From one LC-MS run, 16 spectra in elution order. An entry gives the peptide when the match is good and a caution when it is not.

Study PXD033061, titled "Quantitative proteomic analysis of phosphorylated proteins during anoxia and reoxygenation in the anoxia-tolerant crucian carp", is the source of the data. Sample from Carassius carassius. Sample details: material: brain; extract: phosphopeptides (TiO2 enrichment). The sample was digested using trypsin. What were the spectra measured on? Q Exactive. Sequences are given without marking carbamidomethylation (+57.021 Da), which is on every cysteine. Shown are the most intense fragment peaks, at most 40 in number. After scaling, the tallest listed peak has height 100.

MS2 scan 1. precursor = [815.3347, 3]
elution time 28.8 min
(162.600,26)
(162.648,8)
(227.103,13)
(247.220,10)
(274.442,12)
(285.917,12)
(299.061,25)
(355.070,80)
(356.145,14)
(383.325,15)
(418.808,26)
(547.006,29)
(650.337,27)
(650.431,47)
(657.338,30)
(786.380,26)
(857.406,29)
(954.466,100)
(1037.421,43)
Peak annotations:
657.34	y7
786.38	y8
857.41	y9
954.47	y10
1037.42	b10-H3PO4
356.15	PEE internal
First choice: DAELSHAES[+79.9663]DPEEPAEGSAHTGK (speculative) / DAELS[+79.9663]HAESDPEEPAEGSAHTGK (speculative)
Positional isomers that this scan does not fully resolve.

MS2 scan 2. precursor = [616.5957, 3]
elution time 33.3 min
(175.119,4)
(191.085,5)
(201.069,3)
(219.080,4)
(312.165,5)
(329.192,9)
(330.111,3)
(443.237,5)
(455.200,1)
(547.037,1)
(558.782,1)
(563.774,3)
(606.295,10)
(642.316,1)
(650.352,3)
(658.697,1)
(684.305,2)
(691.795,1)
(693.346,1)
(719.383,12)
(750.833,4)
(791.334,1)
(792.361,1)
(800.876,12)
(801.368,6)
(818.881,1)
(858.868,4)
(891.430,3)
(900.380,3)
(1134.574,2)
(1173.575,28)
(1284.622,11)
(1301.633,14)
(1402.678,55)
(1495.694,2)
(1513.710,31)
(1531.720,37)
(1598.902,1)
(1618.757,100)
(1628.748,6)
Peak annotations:
175.12	y1
329.19	y3
443.24	y4
606.30	y5
719.38	y6
891.43	y8
750.83	y13(2+)
858.87	y15(2+)
219.08	b2
312.17	y3-NH3
558.78	y10-H3PO4(2+)
1173.58	y11-H3PO4
1301.63	y12-H3PO4
691.80	y12-NH3(2+)
1402.68	y13-H3PO4
1531.72	y14-H3PO4
1618.76	y15-H3PO4
201.07	b2-H2O
330.11	b3-H2O
191.09	a2
First choice: MSETQGS[+79.9663]RGDIYNPGR (good) / MSET[+79.9663]QGSRGDIYNPGR (speculative)
Positional isomers that this scan does not fully resolve.
Share of listed intensity explained: 77%
Bond coverage: 9 of 15

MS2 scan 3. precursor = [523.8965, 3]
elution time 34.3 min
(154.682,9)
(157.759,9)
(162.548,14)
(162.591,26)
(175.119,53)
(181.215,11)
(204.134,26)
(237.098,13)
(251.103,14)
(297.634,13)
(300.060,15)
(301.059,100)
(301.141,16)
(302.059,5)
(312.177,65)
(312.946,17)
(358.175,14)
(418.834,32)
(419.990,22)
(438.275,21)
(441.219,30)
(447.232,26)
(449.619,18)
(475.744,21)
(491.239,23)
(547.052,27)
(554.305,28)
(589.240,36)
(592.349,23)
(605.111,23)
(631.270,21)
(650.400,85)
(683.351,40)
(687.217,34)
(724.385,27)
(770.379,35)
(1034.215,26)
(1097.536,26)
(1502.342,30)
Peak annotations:
175.12	y1
312.18	y2
441.22	y3
554.31	y4
683.35	y5
770.38	y6
687.22	b5
589.24	b5-H3PO4
491.24	precursor-H3PO4(3+)
First choice: RM[+15.9949]S[+79.9663]TDLSELEHR (fair) / RM[+15.9949]ST[+79.9663]DLSELEHR (speculative)
Positional isomers that this scan does not fully resolve.

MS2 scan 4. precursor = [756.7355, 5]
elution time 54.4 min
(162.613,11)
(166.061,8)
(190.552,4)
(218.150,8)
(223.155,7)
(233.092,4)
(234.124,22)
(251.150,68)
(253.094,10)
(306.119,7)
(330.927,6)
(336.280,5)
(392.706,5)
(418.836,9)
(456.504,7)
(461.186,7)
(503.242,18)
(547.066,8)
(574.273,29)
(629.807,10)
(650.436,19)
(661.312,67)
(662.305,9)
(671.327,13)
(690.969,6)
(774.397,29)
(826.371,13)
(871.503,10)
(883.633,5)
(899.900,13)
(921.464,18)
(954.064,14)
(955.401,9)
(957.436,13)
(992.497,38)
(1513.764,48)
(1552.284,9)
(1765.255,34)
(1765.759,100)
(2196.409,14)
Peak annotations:
218.15	y2
661.31	y6
774.40	y7
921.46	y8
992.50	y9
629.81	y11(2+)
826.37	y14(2+)
899.90	y15(2+)
461.19	HHDA internal
First choice: VHHDAPLSNKEHEDEENFDYDHEAFLGQEEAK (good)
Share of listed intensity explained: 28%
Bond coverage: 8 of 31
Protein match: Calumenin-B (LOC113118151, A0A6P6RCK1)

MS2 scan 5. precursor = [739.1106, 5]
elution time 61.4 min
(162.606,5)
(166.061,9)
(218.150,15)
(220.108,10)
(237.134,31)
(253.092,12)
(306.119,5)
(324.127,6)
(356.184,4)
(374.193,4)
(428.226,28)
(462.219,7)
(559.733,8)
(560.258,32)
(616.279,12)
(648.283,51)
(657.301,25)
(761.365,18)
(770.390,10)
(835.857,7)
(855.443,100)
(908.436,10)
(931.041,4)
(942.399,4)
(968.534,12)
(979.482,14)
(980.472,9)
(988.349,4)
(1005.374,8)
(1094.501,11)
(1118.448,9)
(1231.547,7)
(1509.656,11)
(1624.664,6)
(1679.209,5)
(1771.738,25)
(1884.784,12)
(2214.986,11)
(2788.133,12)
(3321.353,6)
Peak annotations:
218.15	y2
462.22	y4
648.28	y6
761.37	y7
908.44	y8
979.48	y9
1094.50	y10
1231.55	y11
616.28	y11(2+)
1509.66	y13
1624.66	y14
1771.74	y15
237.13	b2
374.19	b3
560.26	b5
657.30	b6
770.39	b7
1679.21	y30-H3PO4(2+)
356.18	b3-H2O
253.09	HD internal
324.13	HDA internal
First choice: VHHDAPLS[+79.9663]SKEHDDGTNFDYDHDAFLGEDEAK (tentative) / VHHDAPLSS[+79.9663]KEHDDGTNFDYDHDAFLGEDEAK (tentative) / VHHDAPLSSKEHDDGT[+79.9663]NFDYDHDAFLGEDEAK (speculative)
Positional isomers that this scan does not fully resolve.
Protein match: Calumenin-A-like (LOC113060455, A0A6P6LKT7)

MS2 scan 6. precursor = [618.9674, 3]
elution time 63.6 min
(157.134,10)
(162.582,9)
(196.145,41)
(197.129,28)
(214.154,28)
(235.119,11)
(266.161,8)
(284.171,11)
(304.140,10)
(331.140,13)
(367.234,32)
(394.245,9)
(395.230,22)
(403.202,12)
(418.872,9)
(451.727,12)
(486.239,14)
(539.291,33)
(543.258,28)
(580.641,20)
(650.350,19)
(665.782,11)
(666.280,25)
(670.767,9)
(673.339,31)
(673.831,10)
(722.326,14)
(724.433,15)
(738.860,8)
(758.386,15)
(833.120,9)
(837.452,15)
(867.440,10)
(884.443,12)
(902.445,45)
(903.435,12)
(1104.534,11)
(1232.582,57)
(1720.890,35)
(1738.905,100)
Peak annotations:
284.17	y2
539.29	y5
403.20	y7(2+)
902.45	y8
451.73	y8(2+)
665.78	y11(2+)
722.33	y12(2+)
266.16	y2-H2O
884.44	y8-H2O
486.24	y9-H3PO4(2+)
543.26	y10-H3PO4(2+)
1232.58	y11-H3PO4
673.34	y12-H3PO4(2+)
758.39	y14-H3PO4(2+)
394.25	b4-H2O
395.23	b4-NH3
214.15	a2
235.12	PH internal
First choice: QLGLIFNS[+79.9663]PHESPAHK (firm)
Share of listed intensity explained: 45%
Bond coverage: 6 of 15

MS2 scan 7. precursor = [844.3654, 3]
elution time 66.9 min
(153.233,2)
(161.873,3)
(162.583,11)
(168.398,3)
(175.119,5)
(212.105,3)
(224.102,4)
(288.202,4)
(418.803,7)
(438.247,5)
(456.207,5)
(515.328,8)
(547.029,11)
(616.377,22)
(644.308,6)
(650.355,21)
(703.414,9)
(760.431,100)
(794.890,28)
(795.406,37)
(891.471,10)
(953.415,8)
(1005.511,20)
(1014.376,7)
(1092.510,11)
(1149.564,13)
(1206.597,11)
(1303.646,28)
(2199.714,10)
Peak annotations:
175.12	y1
288.20	y2
515.33	y4
616.38	y5
703.41	y6
760.43	y7
891.47	y8
1005.51	y9
1149.56	y11
1206.60	y12
1303.65	y13
456.21	b4-H2O
212.11	PGG internal
First choice: ESKEWSEQGS[+79.9663]PGGSNMGSTVQLR (fair) / ES[+79.9663]KEWSEQGSPGGSNMGSTVQLR (speculative) / ESKEWS[+79.9663]EQGSPGGSNMGSTVQLR (speculative)
Positional isomers that this scan does not fully resolve.

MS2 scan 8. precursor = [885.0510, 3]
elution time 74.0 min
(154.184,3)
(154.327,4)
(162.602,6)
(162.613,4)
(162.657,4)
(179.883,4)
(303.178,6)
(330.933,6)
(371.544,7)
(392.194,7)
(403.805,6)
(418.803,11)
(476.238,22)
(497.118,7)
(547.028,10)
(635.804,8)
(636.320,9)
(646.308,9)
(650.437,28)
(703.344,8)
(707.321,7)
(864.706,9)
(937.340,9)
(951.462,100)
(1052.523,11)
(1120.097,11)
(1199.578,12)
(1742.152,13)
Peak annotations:
646.31	y5
392.19	y6(2+)
951.46	y8
476.24	y8(2+)
1052.52	y9
1199.58	y10
First choice: TSS[+79.9663]PRS[+79.9663]PPNAGELFTPAHEENVR (speculative) / TS[+79.9663]SPRS[+79.9663]PPNAGELFTPAHEENVR (speculative) / TS[+79.9663]S[+79.9663]PRSPPNAGELFTPAHEENVR (speculative) / T[+79.9663]SSPRS[+79.9663]PPNAGELFTPAHEENVR (speculative)
Positional isomers that this scan does not fully resolve.

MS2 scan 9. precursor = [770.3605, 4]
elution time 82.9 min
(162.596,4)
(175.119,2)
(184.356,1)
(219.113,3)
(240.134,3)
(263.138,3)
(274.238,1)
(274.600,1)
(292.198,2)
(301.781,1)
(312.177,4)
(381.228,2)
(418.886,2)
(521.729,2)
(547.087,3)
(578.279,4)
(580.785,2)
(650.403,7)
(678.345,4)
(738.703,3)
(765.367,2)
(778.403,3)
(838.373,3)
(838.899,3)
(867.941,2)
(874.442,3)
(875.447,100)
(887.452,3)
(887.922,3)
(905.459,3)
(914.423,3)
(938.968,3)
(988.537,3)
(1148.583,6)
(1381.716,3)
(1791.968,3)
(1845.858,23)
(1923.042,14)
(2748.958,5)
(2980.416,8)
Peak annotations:
175.12	y1
312.18	y2
578.28	y4
778.40	y6
875.45	y7
988.54	y8
867.94	y16(2+)
219.11	b2
838.37	b16-H3PO4(2+)
887.92	b17-H3PO4(2+)
1845.86	b18-H3PO4
First choice: FAEKPPS[+79.9663]RPSS[+79.9663]PSSSAVAFLPSLHEHR (speculative) / FAEKPPSRPS[+79.9663]S[+79.9663]PSSSAVAFLPSLHEHR (speculative) / FAEKPPS[+79.9663]RPS[+79.9663]SPSSSAVAFLPSLHEHR (speculative) / FAEKPPSRPSS[+79.9663]PSS[+79.9663]SAVAFLPSLHEHR (speculative)
Positional isomers that this scan does not fully resolve.

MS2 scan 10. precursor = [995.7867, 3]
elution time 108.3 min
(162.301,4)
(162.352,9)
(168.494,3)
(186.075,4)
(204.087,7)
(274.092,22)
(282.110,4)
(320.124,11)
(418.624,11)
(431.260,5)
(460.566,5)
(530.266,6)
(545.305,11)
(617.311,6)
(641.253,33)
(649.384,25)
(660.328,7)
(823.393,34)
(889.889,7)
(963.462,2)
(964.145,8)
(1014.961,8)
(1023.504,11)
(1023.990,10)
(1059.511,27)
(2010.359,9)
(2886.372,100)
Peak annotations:
431.26	y4
545.31	y5
660.33	y6
823.39	y7
1059.51	y9
530.27	y9(2+)
1023.99	y17(2+)
320.12	b3-H3PO4
First choice: SYS[+79.9663]LEAHAPYQDIIEEHVYDNVGQK (tentative) / S[+79.9663]YSLEAHAPYQDIIEEHVYDNVGQK (tentative)
Positional isomers that this scan does not fully resolve.
Protein match: Signal-induced proliferation-associated protein 1-like isoform X1 (LOC113051725, A0A6P6KGR7)

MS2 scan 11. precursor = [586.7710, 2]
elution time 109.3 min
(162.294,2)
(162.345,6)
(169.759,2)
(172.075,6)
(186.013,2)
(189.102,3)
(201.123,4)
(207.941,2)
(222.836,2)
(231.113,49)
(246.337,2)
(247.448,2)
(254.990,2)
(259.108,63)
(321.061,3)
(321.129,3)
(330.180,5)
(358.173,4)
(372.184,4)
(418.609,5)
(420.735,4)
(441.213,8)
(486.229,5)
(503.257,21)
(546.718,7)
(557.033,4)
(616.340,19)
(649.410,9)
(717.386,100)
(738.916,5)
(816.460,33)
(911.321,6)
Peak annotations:
503.26	y5
616.34	y6
717.39	y7
816.46	y8
201.12	y2-NH3
372.18	y4-NH3
486.23	y5-NH3
259.11	b2-H3PO4
358.17	b3-H3PO4
First choice: [+42.0106]-S[+79.9663]FVTLNNGAK (good)
Share of listed intensity explained: 64%
Bond coverage: 4 of 9

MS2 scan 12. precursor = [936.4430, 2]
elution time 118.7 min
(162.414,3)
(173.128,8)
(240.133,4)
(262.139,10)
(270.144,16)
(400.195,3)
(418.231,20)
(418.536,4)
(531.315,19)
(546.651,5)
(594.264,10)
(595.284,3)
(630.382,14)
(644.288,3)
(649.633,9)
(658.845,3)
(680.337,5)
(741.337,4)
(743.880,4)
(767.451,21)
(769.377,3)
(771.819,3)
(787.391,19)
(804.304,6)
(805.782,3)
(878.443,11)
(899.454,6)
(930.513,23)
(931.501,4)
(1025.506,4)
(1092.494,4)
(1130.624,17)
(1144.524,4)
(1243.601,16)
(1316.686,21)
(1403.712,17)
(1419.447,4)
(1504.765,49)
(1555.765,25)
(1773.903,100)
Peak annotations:
262.14	y2
418.23	y4
531.32	y5
630.38	y6
767.45	y7
930.51	y8
1130.62	y10
1316.69	y12
658.85	y12(2+)
1403.71	y13
743.88	y14-H3PO4(2+)
787.39	y15-H3PO4(2+)
270.14	b3-H2O
644.29	b7-H3PO4
1144.52	b11-H3PO4
1243.60	b12-H3PO4
173.13	a2
First choice: SLST[+79.9663]SGESLYHVLGVDK (tentative) / SLS[+79.9663]TSGESLYHVLGVDK (speculative) / SLSTS[+79.9663]GESLYHVLGVDK (speculative)
Positional isomers that this scan does not fully resolve.

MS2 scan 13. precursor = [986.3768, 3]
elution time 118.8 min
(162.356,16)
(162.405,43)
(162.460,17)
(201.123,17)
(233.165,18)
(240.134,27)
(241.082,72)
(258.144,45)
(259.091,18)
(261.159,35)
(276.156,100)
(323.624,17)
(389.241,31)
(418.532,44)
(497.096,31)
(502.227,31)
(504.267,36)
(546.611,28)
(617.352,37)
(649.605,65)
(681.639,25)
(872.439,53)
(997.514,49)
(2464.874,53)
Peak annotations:
276.16	y2
389.24	y3
504.27	y4
617.35	y5
261.16	b2
258.14	y2-H2O
872.44	y8-H3PO4
233.17	a2
First choice: IFAEEEDDYEDEEEEDAS[+79.9663]DLDIEK (good)
Share of listed intensity explained: 39%
Bond coverage: 5 of 23
Protein match: Microtubule-associated protein 1B-like isoform X1 (LOC113066880, A0A6P6ME03)

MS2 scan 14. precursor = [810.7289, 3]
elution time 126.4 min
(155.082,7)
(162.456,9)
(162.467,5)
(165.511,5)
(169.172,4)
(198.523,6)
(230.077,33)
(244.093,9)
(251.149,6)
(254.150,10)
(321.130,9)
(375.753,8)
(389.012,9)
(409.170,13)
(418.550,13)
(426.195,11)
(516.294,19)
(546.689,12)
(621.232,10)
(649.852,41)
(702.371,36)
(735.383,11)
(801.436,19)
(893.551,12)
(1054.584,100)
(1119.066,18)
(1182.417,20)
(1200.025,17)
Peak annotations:
516.29	y4
702.37	y5
801.44	y6
1054.58	y9
254.15	VPG internal
First choice: QASGGNVDRQPS[+79.9663]VPGVVWPPFR (speculative) / QAS[+79.9663]GGNVDRQPSVPGVVWPPFR (speculative)
Positional isomers that this scan does not fully resolve.

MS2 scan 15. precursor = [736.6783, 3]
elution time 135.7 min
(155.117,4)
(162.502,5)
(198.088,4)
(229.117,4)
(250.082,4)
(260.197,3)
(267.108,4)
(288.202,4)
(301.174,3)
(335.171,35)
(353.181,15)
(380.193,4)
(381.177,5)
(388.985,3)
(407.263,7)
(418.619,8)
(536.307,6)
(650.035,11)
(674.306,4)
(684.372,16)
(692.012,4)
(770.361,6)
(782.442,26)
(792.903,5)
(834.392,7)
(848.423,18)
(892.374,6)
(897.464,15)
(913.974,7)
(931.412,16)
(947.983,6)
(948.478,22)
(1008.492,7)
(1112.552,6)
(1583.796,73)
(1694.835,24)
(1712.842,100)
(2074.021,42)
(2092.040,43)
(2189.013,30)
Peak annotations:
260.20	y2
407.26	y3
536.31	y4
782.44	y6
897.46	y7
1112.55	y9
684.37	y11(2+)
1583.80	y13
1712.84	y14
1008.49	y8-NH3
1694.84	y14-H2O
848.42	y14-NH3(2+)
947.98	y16-H3PO4(2+)
198.09	b2-H2O
892.37	b15-H2O(2+)
229.12	VE internal
First choice: QSS[+79.9663]IETDRVSQDFVEFLK (fair) / QS[+79.9663]SIETDRVSQDFVEFLK (speculative)
Positional isomers that this scan does not fully resolve.
Protein match: LOW QUALITY PROTEIN: rab5 GDP/GTP exchange factor-like (LOC113109929, A0A6P6Q7W7)

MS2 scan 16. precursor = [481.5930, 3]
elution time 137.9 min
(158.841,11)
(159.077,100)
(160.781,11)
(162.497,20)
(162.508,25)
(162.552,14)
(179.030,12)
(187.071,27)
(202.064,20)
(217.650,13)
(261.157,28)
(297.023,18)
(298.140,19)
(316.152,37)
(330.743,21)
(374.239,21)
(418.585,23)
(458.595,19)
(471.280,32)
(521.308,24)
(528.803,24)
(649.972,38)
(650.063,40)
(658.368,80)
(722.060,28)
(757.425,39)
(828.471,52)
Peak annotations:
261.16	y2
374.24	y3
521.31	y4
658.37	y5
757.43	y6
828.47	y7
471.28	y8(2+)
187.07	b2
159.08	a2
298.14	LSD-H2O internal
316.15	LSD internal
First choice: DALSDLAVHFLNK (firm)
Share of listed intensity explained: 58%
Bond coverage: 8 of 12
Protein match: T-complex protein 1 subunit delta (LOC113059739, A0A6P6LHP2)